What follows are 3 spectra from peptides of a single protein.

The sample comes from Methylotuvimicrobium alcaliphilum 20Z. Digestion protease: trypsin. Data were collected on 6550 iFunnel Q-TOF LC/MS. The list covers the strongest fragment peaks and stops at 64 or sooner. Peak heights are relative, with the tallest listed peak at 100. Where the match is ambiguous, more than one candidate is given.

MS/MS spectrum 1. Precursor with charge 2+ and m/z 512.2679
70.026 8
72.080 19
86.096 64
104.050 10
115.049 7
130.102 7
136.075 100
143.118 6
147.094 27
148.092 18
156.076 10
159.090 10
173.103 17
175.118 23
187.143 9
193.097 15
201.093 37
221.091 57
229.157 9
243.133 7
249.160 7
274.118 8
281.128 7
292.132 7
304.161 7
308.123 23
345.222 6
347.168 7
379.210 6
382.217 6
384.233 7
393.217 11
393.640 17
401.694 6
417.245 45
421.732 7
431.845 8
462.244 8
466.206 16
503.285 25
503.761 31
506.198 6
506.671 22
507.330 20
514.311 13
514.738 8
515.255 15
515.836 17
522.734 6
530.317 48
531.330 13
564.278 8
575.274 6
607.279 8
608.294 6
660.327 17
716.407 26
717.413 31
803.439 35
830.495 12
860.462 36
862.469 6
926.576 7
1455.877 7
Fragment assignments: 86.096 immonium L/I, 136.075 immonium Y, 159.090 immonium W, 175.118 y1+, 193.097 a2+, 221.091 b2+, 243.133 internal-LE, 274.118 internal-SW, 304.161 y2+, 308.123 b3+, 393.217 y6-H2O++, 417.245 y3+, 421.732 y7-H2O++, 716.407 y5+, 803.439 y6+, 860.462 y7+
Possible peptides:
* YGSWLLER (90%)

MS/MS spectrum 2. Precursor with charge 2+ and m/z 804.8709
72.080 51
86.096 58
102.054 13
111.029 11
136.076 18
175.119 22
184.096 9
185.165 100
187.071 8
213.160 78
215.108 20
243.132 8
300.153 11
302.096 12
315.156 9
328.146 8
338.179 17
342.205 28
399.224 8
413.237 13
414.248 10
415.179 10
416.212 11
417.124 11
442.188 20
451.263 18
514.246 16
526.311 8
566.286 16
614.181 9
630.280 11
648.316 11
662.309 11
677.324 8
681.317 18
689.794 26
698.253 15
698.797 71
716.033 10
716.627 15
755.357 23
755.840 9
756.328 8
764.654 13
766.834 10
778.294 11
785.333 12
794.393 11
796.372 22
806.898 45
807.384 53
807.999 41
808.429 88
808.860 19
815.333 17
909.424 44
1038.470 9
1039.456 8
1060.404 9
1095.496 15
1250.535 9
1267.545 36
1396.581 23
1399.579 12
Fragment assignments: 72.080 immonium V, 86.096 immonium L/I, 102.054 immonium E, 136.076 immonium Y, 175.119 y1+, 185.165 a2+, 187.071 internal-EG, 213.160 b2+, 243.132 internal-LE, 300.153 internal-LEG, 302.096 internal-EGD, 338.179 y2+, 342.205 b3+, 399.224 b4+, 415.179 internal-LEGD, 417.124 internal-DGED, 451.263 y3+, 514.246 b5+, 566.286 y4+, 681.317 y5+, 689.794 y12-H2O++, 698.797 y12++, 794.393 y6+, 796.372 parent-NH3++, 815.333 b8+, 909.424 y7+, 1038.470 y8+, 1095.496 y9+, 1250.535 y11-NH3+, 1267.545 y11+, 1396.581 y12+
Possible peptides:
* VLEGDGEDLDDLYR (99%)

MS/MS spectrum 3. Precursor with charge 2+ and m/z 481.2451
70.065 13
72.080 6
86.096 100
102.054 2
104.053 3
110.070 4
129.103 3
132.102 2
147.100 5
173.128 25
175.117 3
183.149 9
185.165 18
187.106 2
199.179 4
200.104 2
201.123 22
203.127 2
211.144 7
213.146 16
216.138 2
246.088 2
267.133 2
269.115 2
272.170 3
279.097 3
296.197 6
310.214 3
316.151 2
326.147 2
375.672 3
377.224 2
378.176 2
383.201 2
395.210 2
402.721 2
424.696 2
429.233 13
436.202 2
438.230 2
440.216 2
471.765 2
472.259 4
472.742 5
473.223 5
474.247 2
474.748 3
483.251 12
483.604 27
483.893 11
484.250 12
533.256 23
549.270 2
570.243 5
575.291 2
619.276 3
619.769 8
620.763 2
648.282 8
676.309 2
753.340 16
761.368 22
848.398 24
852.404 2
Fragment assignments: 70.065 immonium P, 86.096 immonium L/I, 129.103 y1-H2O+, 173.128 a2+, 201.123 b2+, 267.133 y5++, 296.197 b3-H2O+, 316.151 internal-SLD, 429.233 b4+, 436.202 y4+, 533.256 y5+, 648.282 y6+, 761.368 y7+, 848.398 y8+
Possible peptides:
* ISLDPSSDK (99%)

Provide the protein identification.
Transketolase domain protein (tkt2, G4T2S3).

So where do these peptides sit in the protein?
ISLDPSSDK (14-22), VLEGDGEDLDDLYR (223-236), YGSWLLER (584-591).

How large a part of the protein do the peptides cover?
31 of the 634 residues, or 5%.